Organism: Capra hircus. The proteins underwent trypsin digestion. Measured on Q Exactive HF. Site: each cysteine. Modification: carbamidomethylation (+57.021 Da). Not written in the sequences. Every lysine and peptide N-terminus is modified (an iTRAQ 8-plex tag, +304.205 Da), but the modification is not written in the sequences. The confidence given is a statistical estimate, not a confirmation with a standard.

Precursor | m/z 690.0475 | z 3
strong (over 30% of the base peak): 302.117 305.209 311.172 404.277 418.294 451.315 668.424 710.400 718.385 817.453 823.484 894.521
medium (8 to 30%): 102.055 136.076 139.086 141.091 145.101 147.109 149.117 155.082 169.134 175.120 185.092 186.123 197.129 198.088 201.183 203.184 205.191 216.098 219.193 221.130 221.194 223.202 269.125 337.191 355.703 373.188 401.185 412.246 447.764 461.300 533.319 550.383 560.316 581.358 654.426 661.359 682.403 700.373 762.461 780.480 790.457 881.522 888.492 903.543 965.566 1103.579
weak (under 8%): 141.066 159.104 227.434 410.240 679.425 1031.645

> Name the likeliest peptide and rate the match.
IYELAAGGTAVGTGLNTR (confident, 99%)

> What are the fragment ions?
Imm-E: 102.06
Imm-Y: 136.08
y1: 175.12
int(GGT-18): 198.09
int(GGT): 216.10
y3-17: 373.19
b1: 418.29
y5: 560.32
b2: 581.36
y6: 661.36
a3: 682.40
y7-18: 700.37
b3: 710.40
y7: 718.39
y8: 817.45
b4: 823.48
y9: 888.49
b5: 894.52
b6: 965.57
y12: 1103.58
Likely co-fragmented peptide: VETGVLKPGM[+15.9949]VVTFAPVNVTTEVK, 5+, precursor 689.60. Ions: y1 451.32, b2 533.32, y2 550.38, y3 679.43, y4 780.48, b5 790.46, y5 881.52, b6 903.54